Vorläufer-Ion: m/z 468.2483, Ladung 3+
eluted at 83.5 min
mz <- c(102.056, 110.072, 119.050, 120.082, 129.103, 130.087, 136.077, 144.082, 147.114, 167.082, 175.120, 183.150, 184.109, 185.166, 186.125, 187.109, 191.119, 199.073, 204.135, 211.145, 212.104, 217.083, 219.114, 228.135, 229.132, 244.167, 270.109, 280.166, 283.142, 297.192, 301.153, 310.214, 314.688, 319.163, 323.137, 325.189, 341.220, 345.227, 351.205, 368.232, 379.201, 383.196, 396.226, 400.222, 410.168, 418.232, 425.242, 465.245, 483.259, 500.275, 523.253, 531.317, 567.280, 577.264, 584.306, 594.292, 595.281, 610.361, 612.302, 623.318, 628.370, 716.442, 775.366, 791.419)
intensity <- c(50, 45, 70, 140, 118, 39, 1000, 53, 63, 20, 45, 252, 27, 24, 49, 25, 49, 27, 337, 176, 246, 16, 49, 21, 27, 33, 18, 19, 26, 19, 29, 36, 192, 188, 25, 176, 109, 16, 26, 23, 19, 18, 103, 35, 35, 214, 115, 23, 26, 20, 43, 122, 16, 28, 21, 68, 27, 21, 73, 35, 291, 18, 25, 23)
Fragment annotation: y(1) = 147.114, y(2) = 204.135, y(3) = 319.163, y(4) = 418.232, y(5) = 531.317, y(6) = 628.370, y(6)^2 = 314.688, b(2) = 212.104, b(3) = 325.189, b(4) = 396.226, b(5) = 483.259, b(6) = 612.302, b(7) = 775.366, y(1)-H2O = 129.103, y(1)-NH3 = 130.087, y(2)-H2O = 186.125, y(2)-NH3 = 187.109, y(3)-H2O = 301.153, y(4)-H2O = 400.222, y(6)-H2O = 610.361, b(4)-NH3 = 379.201, b(5)-H2O = 465.245, b(6)-H2O = 594.292, b(6)-NH3 = 595.281, a(2) = 184.109, a(3) = 297.192, a(4) = 368.232, a(6) = 584.306, internal PI-CO = 183.150, internal SE-H2O = 199.073, internal PI = 211.145, internal SE = 217.083, internal NL = 228.135, internal PIV = 310.214, internal PIVD = 425.242, imm. E = 102.056, imm. Y = 136.077
Peptide call: PNLASEYPIVDGK (almost certain)
Modified residues: none; Formula: C63H99N15O21; Calculated monoisotopic mass: 1401.7140 Da; Precursor mass error: +6.5 ppm; Share of listed intensity explained: 81%; Species: Homo sapiens; Precursor neutral mass: 1401.723 Da; Stretches of unproven order: P1-N2

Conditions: Species: Homo sapiens. Experimental condition: method: Q Exactive, LC-MS/MS. Enzyme: trypsin. Dissociation method: HCD.